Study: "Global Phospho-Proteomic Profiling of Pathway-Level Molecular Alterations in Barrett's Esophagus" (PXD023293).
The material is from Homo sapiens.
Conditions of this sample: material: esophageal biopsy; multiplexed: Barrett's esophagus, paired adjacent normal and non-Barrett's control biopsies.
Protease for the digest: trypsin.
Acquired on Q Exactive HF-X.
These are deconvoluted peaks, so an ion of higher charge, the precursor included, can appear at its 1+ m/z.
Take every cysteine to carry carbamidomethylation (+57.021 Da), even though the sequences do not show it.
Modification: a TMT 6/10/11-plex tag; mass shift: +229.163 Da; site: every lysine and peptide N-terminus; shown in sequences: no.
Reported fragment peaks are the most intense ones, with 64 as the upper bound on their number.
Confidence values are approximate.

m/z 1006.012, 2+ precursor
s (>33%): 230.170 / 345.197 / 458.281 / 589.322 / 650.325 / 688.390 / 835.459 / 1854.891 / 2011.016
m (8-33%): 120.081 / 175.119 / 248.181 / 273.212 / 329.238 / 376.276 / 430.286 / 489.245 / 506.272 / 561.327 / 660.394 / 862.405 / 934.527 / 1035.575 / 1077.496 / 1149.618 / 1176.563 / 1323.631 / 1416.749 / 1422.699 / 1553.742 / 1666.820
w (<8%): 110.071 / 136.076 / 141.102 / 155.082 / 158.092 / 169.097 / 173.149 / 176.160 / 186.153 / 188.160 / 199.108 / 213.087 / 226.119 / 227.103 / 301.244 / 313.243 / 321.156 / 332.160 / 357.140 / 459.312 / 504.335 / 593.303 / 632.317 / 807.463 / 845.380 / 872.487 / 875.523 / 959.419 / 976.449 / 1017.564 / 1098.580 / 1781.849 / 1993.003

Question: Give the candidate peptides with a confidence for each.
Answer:
1. DLMVFVTNPDGSPAYR 99%

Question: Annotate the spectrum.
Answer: 650.325 is y6, 230.170 is intact tag, 589.322 is b3, 2011.016 is precursor, 345.197 is b1, 688.390 is b4, 458.281 is b2, 835.459 is b5, 175.119 is y1, 1323.631 is y12, 934.527 is b6, 1077.496 is y10, 489.245 is y4-NH3, 1422.699 is y13, 430.286 is a2, 862.405 is y8, 1176.563 is y11, 1666.820 is y15, 506.272 is y4, 1553.742 is y14, 561.327 is a3, 660.394 is a4, 1035.575 is b7, 1149.618 is b8, 120.081 is F immonium, 321.156 is y2-NH3, 136.076 is Y immonium, 807.463 is a5, 169.097 is internal-PA, 976.449 is y9, 1017.564 is b7-H2O, 158.092 is y1-NH3, 845.380 is y8-NH3, 593.303 is y5, 357.140 is internal-PDGS, 959.419 is y9-NH3, 332.160 is internal-PAY, 213.087 is internal-PD, 141.102 is internal-PA-CO, 632.317 is y6-H2O